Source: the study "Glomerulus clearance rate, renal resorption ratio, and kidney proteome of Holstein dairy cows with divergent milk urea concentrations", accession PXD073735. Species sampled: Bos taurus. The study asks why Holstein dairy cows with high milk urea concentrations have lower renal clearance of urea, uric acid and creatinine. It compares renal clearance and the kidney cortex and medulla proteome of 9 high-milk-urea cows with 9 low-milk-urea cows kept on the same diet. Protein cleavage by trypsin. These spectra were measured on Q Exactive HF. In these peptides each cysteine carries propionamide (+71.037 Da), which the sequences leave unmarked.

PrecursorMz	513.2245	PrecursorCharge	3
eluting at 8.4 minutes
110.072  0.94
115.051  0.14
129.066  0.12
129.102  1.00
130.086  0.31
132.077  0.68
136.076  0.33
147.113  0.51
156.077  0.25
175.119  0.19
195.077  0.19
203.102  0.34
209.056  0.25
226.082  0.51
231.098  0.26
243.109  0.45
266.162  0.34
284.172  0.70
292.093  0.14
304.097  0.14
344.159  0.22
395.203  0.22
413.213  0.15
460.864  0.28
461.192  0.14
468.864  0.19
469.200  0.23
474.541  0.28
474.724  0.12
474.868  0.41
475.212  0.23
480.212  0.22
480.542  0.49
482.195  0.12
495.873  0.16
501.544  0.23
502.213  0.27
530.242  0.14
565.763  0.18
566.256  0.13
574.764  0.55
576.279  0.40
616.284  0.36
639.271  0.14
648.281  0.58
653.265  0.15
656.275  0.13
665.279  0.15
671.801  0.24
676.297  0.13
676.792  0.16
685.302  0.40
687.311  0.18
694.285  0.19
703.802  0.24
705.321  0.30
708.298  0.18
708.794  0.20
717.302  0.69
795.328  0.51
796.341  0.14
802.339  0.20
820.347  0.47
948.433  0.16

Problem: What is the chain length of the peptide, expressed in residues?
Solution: 12 residues in total.

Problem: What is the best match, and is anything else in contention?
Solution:
1) NQM[Oxidation]AEKDEYEHK	0.99

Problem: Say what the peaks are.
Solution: 110.07 (imm H), 129.10 (y1-H2O), 130.09 (y1-NH3), 136.08 (imm Y), 147.11 (y1), 226.08 (b2-NH3), 243.11 (b2), 266.16 (y2-H2O), 284.17 (y2), 344.16 (y5-H2O^2+), 395.20 (y3-H2O), 413.21 (y3), 474.72 (y7^2+), 475.21 (y11^3+), 502.21 (EKDE internal), 530.24 (y8-H2O^2+), 565.76 (y9-H2O^2+), 566.26 (y9-NH3^2+), 574.76 (y9^2+), 576.28 (y4), 616.28 (y10-CH4SO^2+), 639.27 (y10-H2O^2+), 648.28 (y10^2+), 687.31 (y5-H2O), 703.80 (y11-NH3^2+), 705.32 (y5), 802.34 (y6-H2O), 820.35 (y6), 948.43 (y7)